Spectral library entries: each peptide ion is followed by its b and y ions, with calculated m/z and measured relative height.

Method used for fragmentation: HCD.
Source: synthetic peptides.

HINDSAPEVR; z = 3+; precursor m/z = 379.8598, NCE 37
175.119=49 = y_1
250.645=26 = y_4++
251.150=72 = b_2
274.187=100 = y_2
365.193=28 = b_3
403.230=46 = y_3
480.220=35 = b_4
500.283=83 = y_4
567.252=13 = b_5
571.320=4 = y_5

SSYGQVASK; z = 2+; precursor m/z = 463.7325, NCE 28
147.113=25 = y_1
175.071=32 = b_2
234.145=15 = y_2
305.182=18 = y_3
376.701=26 = y_7++
404.250=14 = y_4
420.217=4 = y_8++
523.215=1 = b_5
532.309=10 = y_5
589.330=100 = y_6
622.283=1 = b_6
752.394=96 = y_7
839.426=11 = y_8

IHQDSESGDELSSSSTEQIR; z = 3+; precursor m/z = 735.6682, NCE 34
175.119=24 = y_1
251.150=28 = b_2
288.203=9 = y_2
323.680=1 = y_5++
379.209=19 = b_3
416.262=19 = y_3
485.199=11 = b_9++
494.236=11 = b_4
545.304=20 = y_4
549.720=8 = b_10++
581.268=9 = b_5
606.262=2 = b_11++
646.352=29 = y_5
693.294=2 = b_13++
710.310=20 = b_6
733.384=51 = y_6
780.326=4 = b_15++
797.342=9 = b_7
820.416=56 = y_7
854.364=8 = b_8
907.448=67 = y_8
969.391=36 = b_9
994.480=100 = y_9
1098.433=64 = b_10
1107.564=13 = y_10
1211.517=8 = b_11